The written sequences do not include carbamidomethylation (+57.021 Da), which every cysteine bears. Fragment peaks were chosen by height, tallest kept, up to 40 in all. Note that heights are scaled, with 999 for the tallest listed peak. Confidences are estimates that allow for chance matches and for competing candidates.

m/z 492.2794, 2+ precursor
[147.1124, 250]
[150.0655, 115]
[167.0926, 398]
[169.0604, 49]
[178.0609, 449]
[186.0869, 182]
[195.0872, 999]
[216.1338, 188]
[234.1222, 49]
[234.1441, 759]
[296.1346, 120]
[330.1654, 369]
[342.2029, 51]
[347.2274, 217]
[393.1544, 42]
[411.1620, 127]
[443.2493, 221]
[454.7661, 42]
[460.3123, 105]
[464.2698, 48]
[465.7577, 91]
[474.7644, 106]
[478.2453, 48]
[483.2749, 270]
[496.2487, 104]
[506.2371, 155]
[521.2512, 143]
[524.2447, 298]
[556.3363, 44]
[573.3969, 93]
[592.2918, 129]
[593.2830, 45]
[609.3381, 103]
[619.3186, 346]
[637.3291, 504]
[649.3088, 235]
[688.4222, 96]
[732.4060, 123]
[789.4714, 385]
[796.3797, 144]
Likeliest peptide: GHTDLLISK - 99%
Elemental formula: C43H74N12O14
Monoisotopic mass: 982.5447 Da
Error: -0.5 ppm
Matched intensity: 77%
Protein: Dihydrolipoyl dehydrogenase (B9G79_14605, A0A1Z3NB53)
Location: 370-378
Protein's organism: Bdellovibrio bacteriovorus
Neutral mass: 982.544 Da
Labelled peaks:
[147.1124, 250] [y1]
[150.0655, 115] [unknown]
[167.0926, 398] [a2]
[169.0604, 49] [unknown]
[178.0609, 449] [unknown]
[186.0869, 182] [unknown]
[195.0872, 999] [b2]
[216.1338, 188] [y2-18]
[234.1222, 49] [unknown]
[234.1441, 759] [y2]
[296.1346, 120] [b3]
[330.1654, 369] [int(TDL)]
[342.2029, 51] [int(DLL)]
[347.2274, 217] [y3]
[393.1544, 42] [b4-18]
[411.1620, 127] [b4]
[443.2493, 221] [int(TDLL)]
[454.7661, 42] [y8-18^2]
[460.3123, 105] [y4]
[464.2698, 48] [unknown]
[465.7577, 91] [unknown]
[474.7644, 106] [unknown]
[478.2453, 48] [unknown]
[483.2749, 270] [p-18^2]
[496.2487, 104] [a5]
[506.2371, 155] [b5-18]
[521.2512, 143] [unknown]
[524.2447, 298] [b5]
[556.3363, 44] [unknown]
[573.3969, 93] [y5]
[592.2918, 129] [unknown]
[593.2830, 45] [unknown]
[609.3381, 103] [a6]
[619.3186, 346] [b6-18]
[637.3291, 504] [b6]
[649.3088, 235] [unknown]
[688.4222, 96] [y6]
[732.4060, 123] [b7-18]
[789.4714, 385] [y7]
[796.3797, 144] [unknown]

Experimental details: Sample conditions: organism: Bdellovibrio bacteriovorus; material: cells; extract: whole cell extract; method: Q Exactive, HCD, 120 min gradient. enzyme=trypsin. The spectra were recorded with HCD fragmentation.